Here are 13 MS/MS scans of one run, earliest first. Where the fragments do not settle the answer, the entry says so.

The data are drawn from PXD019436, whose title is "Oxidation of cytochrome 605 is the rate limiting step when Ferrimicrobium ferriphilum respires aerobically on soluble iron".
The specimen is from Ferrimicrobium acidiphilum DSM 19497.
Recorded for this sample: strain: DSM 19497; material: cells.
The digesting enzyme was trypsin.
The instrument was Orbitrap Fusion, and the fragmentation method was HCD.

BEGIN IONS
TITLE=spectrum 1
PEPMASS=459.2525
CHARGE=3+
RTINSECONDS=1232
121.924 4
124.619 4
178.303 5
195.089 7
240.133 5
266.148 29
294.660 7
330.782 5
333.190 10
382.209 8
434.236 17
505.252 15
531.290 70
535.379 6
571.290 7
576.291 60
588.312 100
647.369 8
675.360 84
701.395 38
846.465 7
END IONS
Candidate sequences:
1) GHPAAAAVIGPTTGR (prob. 99%)
Fragment annotation:
mz,ion
333.190,y3
434.236,y4
531.290,y5
266.148,y5^2
588.312,y6
294.660,y6^2
701.395,y7
195.089,b2
505.252,b6
576.291,b7
675.360,b8
571.290,y6-NH3
647.369,a8
240.133,PAA internal
382.209,PAAAA internal

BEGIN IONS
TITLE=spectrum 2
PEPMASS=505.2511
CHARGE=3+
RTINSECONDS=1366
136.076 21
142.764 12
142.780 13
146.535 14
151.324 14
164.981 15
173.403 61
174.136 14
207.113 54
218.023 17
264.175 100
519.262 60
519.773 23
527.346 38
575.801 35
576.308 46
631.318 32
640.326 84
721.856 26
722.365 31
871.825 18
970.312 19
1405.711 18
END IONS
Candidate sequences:
1) AYEIHEEDPVRR (prob. 90%)
Fragment annotation:
mz,ion
527.346,y4
264.175,y4^2
519.262,y8^2
575.801,y9^2
640.326,y10^2
721.856,y11^2
631.318,y10-H2O^2
207.113,a2
136.076,Imm-Y
576.308,y9^2+i

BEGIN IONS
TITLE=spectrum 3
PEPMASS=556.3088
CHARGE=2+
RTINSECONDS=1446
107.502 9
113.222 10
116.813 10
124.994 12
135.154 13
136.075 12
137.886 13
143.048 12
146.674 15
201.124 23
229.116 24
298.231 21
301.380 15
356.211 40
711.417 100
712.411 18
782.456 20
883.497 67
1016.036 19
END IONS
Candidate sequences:
1) VETAPTQLPR (prob. 80%)
Fragment annotation:
mz,ion
711.417,y6
356.211,y6^2
782.456,y7
883.497,y8
229.116,b2
201.124,a2

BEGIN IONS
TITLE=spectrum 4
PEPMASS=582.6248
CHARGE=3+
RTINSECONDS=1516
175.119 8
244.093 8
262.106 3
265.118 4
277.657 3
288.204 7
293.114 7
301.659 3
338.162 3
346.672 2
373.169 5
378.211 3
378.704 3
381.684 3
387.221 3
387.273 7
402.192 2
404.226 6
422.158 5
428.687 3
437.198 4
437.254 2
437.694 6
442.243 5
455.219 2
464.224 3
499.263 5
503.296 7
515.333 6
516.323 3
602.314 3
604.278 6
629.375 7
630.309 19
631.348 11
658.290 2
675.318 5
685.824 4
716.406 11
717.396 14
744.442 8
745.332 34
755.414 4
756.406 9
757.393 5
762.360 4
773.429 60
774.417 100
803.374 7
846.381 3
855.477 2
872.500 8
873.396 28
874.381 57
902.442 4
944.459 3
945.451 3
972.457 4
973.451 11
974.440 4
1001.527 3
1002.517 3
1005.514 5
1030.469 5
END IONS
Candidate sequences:
1) GRVEGMDQ[+0.9840]VGSNQVIR (prob. 99%)
Fragment annotation:
mz,ion
175.119,y1
288.204,y2
387.273,y3
515.333,y4
629.375,y5
716.406,y6
773.429,y7
387.221,y7^2
872.500,y8
442.243,b4
499.263,b5
630.309,b6
745.332,b7
373.169,b7^2
874.381,b8
437.694,b8^2
973.451,b9
1030.469,b10
755.414,y7-H2O
756.406,y7-NH3
378.211,y7-H2O^2
378.704,y7-NH3^2
855.477,y8-NH3
428.687,b8-H2O^2
602.314,a6
846.381,a8
945.451,a9

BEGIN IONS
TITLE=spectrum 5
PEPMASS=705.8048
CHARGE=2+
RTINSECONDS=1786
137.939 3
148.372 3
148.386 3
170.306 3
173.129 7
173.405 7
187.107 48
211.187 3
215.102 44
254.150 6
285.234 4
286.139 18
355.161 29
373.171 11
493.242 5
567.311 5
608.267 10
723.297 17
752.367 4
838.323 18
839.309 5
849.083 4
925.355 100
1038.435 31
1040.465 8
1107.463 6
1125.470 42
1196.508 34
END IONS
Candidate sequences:
1) DVASISDDDQW[+31.9898]K (prob. 90%)
Fragment annotation:
mz,ion
493.242,y3
608.267,y4
723.297,y5
838.323,y6
925.355,y7
1038.435,y8
1125.470,y9
1196.508,y10
215.102,b2
286.139,b3
373.171,b4
1107.463,y9-H2O
355.161,b4-H2O
187.107,a2

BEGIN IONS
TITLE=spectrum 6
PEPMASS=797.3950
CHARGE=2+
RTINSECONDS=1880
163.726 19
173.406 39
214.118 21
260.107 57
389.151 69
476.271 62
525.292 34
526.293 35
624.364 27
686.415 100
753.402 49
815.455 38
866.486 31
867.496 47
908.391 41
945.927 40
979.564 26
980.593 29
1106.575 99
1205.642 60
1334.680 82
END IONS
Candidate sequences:
1) MQEVYQEPIKESL (prob. 99%)
Fragment annotation:
mz,ion
476.271,y4
686.415,y6
815.455,y7
1106.575,y9
1205.642,y10
1334.680,y11
260.107,b2
389.151,b3
908.391,b7

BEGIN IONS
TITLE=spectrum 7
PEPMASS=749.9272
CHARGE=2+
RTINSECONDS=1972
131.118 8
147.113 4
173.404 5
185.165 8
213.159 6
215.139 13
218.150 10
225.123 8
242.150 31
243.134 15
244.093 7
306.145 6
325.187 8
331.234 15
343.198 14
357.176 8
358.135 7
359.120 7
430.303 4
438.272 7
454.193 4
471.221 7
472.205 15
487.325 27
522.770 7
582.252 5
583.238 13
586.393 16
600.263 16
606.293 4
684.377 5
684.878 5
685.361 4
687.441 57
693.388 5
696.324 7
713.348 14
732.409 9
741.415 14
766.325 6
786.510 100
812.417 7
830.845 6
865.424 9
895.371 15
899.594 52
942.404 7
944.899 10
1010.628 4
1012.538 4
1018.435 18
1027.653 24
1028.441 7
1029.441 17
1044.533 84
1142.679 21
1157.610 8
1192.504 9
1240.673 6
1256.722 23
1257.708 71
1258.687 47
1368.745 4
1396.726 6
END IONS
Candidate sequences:
1) LQN[+0.9840]DQIVTVGVLAK (prob. 95%)
Fragment annotation:
mz,ion
147.113,y1
218.150,y2
331.234,y3
430.303,y4
487.325,y5
586.393,y6
687.441,y7
786.510,y8
899.594,y9
1027.653,y10
1142.679,y11
1257.708,y12
693.388,y13^2
242.150,b2
357.176,b3
472.205,b4
600.263,b5
713.348,b6
812.417,b7
1012.538,b9
1010.628,y10-NH3
1240.673,y12-NH3
1368.745,y13-NH3
684.377,y13-H2O^2
684.878,y13-NH3^2
225.123,b2-NH3
454.193,b4-H2O
582.252,b5-H2O
583.238,b5-NH3
696.324,b6-NH3
741.415,precursor-NH3^2
185.165,IV-CO internal
213.159,IV internal
244.093,QN[+0.9840] internal
359.120,QN[+0.9840]D internal

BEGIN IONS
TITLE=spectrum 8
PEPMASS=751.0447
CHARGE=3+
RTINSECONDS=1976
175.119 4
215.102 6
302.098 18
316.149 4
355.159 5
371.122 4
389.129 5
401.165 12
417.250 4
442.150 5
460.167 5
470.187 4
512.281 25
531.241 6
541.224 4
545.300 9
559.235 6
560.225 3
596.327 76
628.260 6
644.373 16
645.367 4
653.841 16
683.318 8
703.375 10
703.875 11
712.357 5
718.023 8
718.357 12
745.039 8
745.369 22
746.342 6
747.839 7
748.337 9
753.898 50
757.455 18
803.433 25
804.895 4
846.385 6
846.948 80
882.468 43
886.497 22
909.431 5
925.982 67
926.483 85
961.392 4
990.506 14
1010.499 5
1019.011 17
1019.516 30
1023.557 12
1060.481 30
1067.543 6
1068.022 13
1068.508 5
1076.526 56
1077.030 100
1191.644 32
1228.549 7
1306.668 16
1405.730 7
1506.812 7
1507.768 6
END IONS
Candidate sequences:
1) VN[+0.9840]GESASVTVDPAHEIVQIQ[+0.9840]R (prob. 65%)
2) VN[+0.9840]GESASVTVDPAHEIVQ[+0.9840]IQR (prob. 35%)
The site of the modification is ambiguous.
Fragment annotation, taking the likeliest candidate:
mz,ion
175.119,y1
417.250,y3
545.300,y4
644.373,y5
757.455,y6
886.497,y7
1023.557,y8
512.281,y8^2
1191.644,y10
596.327,y10^2
1306.668,y11
653.841,y11^2
1405.730,y12
703.375,y12^2
753.898,y13^2
803.433,y14^2
846.948,y15^2
882.468,y16^2
925.982,y17^2
990.506,y18^2
1019.011,y19^2
1076.526,y20^2
718.023,y20^3
215.102,b2
401.165,b4
559.235,b6
846.385,b9
1060.481,b11
683.318,b14^2
747.839,b15^2
1010.499,y19-NH3^2
1068.022,y20-NH3^2
470.187,b5-H2O
541.224,b6-H2O
628.260,b7-H2O
909.431,b18-NH3^2
531.241,a6
745.039,precursor-H2O^3
745.369,precursor-NH3^3
302.098,N[+0.9840]GE internal
316.149,TVD internal
389.129,N[+0.9840]GES internal
703.875,y12^2+i
718.357,y20^3+i
748.337,b15^2+i
926.483,y17^2+i
1019.516,y19^2+i
1077.030,y20^2+i

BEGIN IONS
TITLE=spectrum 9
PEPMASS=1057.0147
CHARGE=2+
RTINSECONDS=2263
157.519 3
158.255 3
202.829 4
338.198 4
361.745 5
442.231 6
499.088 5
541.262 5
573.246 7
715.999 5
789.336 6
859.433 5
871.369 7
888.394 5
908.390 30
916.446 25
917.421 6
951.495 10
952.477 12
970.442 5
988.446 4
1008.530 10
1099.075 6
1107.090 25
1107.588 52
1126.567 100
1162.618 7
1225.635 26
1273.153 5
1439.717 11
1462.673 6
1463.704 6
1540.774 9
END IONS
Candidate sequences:
1) TDNELTDVVPLPQQSWDR (prob. 90%)
Fragment annotation:
mz,ion
1126.567,y9
1225.635,y10
1439.717,y12
1540.774,y13
573.246,b5
789.336,b7
888.394,b8
871.369,b8-NH3
970.442,b9-NH3

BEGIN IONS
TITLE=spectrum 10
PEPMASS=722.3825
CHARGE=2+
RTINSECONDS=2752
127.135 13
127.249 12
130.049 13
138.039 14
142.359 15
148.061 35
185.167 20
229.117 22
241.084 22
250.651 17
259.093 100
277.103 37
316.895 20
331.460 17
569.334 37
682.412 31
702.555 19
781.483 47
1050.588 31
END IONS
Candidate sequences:
1) VLGALDLVAESVEE (prob. 90%)
Fragment annotation:
mz,ion
148.061,y1
277.103,y2
569.334,b6
682.412,b7
781.483,b8
130.049,y1-H2O
259.093,y2-H2O
1050.588,b11-H2O
185.167,a2
229.117,LD internal

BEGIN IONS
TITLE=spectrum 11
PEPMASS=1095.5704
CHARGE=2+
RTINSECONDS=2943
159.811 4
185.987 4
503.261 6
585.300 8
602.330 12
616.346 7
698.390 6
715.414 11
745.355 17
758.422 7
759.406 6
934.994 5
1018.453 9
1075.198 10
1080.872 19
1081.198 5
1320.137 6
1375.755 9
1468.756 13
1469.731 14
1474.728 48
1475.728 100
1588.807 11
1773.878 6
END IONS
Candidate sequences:
1) VAFVNAIPVFIASDPEWADK via the M+1 peak (prob. 60%)
Fragment annotation:
mz,ion
745.355,y6
1018.453,y9
1474.728,y13
602.330,b6
715.414,b7
585.300,b6-NH3
698.390,b7-NH3
1475.728,y13+i

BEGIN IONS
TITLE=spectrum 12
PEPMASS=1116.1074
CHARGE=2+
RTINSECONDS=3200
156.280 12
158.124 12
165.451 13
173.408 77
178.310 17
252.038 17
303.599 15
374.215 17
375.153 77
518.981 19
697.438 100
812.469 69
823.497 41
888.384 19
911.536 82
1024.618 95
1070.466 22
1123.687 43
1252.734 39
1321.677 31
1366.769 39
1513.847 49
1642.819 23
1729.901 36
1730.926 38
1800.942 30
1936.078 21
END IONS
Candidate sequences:
1) FAIVASEFNQ[+0.9840]VIVDPLLAGAR (prob. 95%)
Fragment annotation:
mz,ion
374.215,y4
697.438,y7
812.469,y8
911.536,y9
1024.618,y10
1123.687,y11
1252.734,y12
1366.769,y13
1513.847,y14
1729.901,y16
1800.942,y17

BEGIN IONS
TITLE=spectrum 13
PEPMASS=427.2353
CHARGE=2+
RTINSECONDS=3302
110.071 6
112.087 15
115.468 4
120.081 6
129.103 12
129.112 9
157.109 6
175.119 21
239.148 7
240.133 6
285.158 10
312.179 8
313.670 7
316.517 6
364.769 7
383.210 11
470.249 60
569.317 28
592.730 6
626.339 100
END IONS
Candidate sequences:
1) GGIGVSAHR (prob. 99%)
Fragment annotation:
mz,ion
175.119,y1
312.179,y2
383.210,y3
470.249,y4
569.317,y5
626.339,y6
313.670,y6^2
285.158,b4
157.109,y1-H2O
110.071,Imm-H
112.087,Imm-R-NH3
129.112,Imm-R